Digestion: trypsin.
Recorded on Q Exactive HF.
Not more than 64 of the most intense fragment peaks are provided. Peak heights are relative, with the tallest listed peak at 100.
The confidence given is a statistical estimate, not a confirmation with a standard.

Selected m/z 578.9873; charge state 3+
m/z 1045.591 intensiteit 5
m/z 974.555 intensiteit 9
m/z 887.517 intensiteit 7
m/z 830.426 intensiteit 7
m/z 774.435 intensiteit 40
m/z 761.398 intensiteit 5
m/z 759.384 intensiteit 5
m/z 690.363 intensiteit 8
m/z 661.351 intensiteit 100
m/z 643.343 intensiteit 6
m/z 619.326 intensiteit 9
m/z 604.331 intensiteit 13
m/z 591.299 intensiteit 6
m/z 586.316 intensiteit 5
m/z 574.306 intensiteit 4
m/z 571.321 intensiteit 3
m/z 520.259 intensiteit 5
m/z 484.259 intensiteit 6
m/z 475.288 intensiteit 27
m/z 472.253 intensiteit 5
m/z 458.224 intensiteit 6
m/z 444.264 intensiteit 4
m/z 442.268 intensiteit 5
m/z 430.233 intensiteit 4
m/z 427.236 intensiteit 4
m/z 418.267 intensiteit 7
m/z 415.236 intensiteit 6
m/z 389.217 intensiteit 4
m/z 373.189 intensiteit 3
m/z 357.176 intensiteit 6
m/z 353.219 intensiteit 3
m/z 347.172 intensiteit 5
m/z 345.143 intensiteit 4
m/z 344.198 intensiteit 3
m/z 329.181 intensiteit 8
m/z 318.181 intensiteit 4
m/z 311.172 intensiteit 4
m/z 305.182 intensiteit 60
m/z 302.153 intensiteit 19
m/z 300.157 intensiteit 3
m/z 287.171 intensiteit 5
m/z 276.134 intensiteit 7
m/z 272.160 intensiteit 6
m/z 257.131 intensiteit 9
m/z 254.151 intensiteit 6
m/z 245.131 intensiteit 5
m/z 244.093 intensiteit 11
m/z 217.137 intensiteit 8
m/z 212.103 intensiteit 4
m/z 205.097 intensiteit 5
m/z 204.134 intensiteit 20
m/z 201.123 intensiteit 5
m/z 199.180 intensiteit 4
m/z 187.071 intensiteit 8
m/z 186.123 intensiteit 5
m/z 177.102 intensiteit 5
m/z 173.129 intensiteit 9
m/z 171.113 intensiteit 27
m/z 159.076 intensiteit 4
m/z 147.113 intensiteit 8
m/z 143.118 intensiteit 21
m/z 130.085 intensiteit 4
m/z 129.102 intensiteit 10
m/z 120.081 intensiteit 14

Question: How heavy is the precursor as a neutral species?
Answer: Using (m/z − 1.00728) × 3, the mass is 1733.940 Da.

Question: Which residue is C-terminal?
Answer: K, that is, lysine.

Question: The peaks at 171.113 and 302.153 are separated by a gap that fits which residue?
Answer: Gap of 131.040 observed, consistent with residue mass 131.040 for methionine (M).

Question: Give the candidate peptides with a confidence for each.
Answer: VAMLGFAASLLGEGITGK
Estimated confidence: 99%

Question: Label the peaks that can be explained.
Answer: 120.081 [immonium F], 129.102 [y1-H2O], 130.085 [y1-NH3], 143.118 [a2], 147.113 [y1], 159.076 [internal-AS], 171.113 [b2], 177.102 [internal-GF-CO], 186.123 [y2-H2O], 187.071 [internal-GE], 201.123 [y4-NH3^2], 204.134 [y2], 205.097 [internal-GF], 217.137 [internal-ML-CO], 244.093 [internal-GEG], 245.131 [internal-ML], 254.151 [internal-ASL-H2O], 272.160 [internal-ASL], 276.134 [internal-GFA], 287.171 [y3-H2O], 300.157 [internal-LGE], 302.153 [b3], 305.182 [y3], 318.181 [internal-LGF], 329.181 [internal-GITG], 347.172 [internal-GFAA], 357.176 [internal-LGEG], 373.189 [internal-AMLG], 389.217 [internal-LGFA], 415.236 [b4], 418.267 [y4], 444.264 [y9^2], 472.253 [b5], 475.288 [y5], 586.316 [y6-H2O], 604.331 [y6], 619.326 [b6], 643.343 [y7-H2O], 661.351 [y7], 690.363 [b7], 761.398 [b8], 774.435 [y8], 830.426 [b9-H2O], 887.517 [y9], 974.555 [y10], 1045.591 [y11]

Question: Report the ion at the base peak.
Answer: The signal at m/z 661.351 is annotated y7: the last 7 residues (GEGITGK), charge 1+.

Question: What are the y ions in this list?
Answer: y1, y2, y3, y4, y5, y6, y7, y8, y9, y10 and y11.

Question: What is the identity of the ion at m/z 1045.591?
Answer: m/z 1045.591 is due to y11, that is, the last 11 residues (ASLLGEGITGK), charge 1+.

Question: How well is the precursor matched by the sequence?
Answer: Theoretical m/z = 578.9868, thus error = +0.9 ppm.